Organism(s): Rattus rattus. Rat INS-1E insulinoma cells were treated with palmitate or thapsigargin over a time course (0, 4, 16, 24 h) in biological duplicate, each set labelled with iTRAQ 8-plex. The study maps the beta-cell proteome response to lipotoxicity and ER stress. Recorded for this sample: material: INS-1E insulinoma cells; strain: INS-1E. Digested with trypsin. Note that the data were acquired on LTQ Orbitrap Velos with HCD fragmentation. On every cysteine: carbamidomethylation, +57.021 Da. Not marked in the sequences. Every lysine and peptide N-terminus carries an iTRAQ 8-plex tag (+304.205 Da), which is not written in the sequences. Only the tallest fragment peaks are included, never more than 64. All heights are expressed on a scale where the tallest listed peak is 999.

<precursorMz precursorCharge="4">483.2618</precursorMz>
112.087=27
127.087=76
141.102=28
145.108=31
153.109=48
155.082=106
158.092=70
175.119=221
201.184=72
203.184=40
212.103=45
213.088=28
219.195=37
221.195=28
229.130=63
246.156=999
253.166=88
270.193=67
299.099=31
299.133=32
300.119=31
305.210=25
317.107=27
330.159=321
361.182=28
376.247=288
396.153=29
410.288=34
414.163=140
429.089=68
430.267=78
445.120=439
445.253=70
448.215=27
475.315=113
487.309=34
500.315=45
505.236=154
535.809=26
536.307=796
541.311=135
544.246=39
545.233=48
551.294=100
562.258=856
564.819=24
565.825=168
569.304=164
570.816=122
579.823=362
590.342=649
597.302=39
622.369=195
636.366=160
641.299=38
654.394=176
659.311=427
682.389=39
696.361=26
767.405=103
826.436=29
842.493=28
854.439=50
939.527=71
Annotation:
  175.119 y1 +R
  246.156 y2 +A
  361.182 y3 +D
  448.215 y4 +S
  505.236 y5 +G
  562.258 y6 +G
  659.311 y7 +P
  330.159 y7++
  376.247 b1 +A
  475.315 b2 +V
  590.342 b3 +D
  430.267 b5++ +IR
  536.307 b7++ +PD
  579.823 b8++ +S
  636.366 b9++ +L
  158.092 y1-NH3
  229.130 y2-NH3
  544.246 y6-H2O
  545.233 y6-NH3
  641.299 y7-H2O
  570.816 b8-H2O++
  127.087 int PG-CO
  155.082 int PG
  212.103 int PGG
  213.088 int PD
  270.193 int IR
  299.133 int PGGS
  300.119 int PDS
  317.107 int GGSD
  414.163 int PGGSD
  112.087 imm. R-NH3
  305.210 whole tag
Assignment: AVDIRPDSLPGGSDAR
Posterior probability: 99%
PTMs: only the fixed ones | Molecular formula: C74[13C]7H136N25[15N]O28 | Monoisotopic mass: 1929.0223 Da | Explained intensity: 72% | Cleavages seen: 13 of 15 | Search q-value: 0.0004 | Neutral mass: 1929.018 Da